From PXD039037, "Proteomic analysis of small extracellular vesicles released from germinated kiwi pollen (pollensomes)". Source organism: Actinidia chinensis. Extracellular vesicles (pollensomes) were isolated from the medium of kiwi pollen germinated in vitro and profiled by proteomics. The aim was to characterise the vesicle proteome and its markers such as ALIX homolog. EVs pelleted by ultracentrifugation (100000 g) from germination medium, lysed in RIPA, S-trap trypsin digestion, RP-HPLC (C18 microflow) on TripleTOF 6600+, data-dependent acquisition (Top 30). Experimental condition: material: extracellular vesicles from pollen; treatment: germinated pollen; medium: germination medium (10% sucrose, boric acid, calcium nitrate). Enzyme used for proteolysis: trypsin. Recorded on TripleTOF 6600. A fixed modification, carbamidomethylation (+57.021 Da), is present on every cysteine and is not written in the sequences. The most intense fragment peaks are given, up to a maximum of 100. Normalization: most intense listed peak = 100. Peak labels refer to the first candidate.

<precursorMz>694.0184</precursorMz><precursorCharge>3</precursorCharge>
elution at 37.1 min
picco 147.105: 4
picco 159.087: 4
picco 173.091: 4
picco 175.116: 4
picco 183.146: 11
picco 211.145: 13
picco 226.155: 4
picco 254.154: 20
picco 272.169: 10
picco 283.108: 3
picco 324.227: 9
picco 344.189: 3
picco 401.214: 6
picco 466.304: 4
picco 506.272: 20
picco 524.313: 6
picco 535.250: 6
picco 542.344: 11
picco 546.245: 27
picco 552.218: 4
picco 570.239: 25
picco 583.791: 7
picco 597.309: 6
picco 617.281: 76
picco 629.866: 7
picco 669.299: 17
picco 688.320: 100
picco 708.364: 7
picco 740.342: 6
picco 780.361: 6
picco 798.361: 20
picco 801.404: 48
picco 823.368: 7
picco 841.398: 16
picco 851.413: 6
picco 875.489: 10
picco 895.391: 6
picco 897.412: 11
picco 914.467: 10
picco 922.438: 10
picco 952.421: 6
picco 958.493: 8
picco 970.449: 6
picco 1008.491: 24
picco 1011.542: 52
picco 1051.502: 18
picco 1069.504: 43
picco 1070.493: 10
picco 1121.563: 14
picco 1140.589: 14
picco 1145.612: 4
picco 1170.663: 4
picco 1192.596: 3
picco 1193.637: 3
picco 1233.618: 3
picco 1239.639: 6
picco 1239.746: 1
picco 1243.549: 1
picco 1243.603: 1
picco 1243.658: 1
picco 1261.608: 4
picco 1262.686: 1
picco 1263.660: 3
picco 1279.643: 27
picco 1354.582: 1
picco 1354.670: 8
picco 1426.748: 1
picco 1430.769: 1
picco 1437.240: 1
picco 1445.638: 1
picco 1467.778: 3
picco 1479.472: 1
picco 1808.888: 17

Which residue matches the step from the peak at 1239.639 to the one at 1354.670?
Gap 115.031: aspartate (D), residue mass 115.027.

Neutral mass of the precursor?
A neutral mass of 2079.033 Da follows from (m/z − 1.00728) × 3.

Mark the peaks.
{"175.116": "y1+", "272.169": "y2+", "546.245": "y4+", "617.281": "y5+", "688.320": "y6+", "801.404": "y7+", "1011.542": "y9+", "506.272": "y9++", "1140.589": "y10+", "1239.639": "y11+", "1354.670": "y12+", "1467.778": "y13+", "173.091": "b2+", "841.398": "b8+", "1069.504": "b10+", "1279.643": "b12+", "1808.888": "b17+", "254.154": "b3-H2O+", "708.364": "b7-H2O+", "823.368": "b8-H2O+", "922.438": "b9-H2O+", "1051.502": "b10-H2O+", "1261.608": "b12-H2O+", "211.145": "internal PL", "324.227": "internal PLI", "466.304": "internal PLIAA", "570.239": "internal PDELD"}

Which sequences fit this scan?
ATVPDELDVEPLIAACNPR
Posterior probability: 0.99
Other candidates: none in contention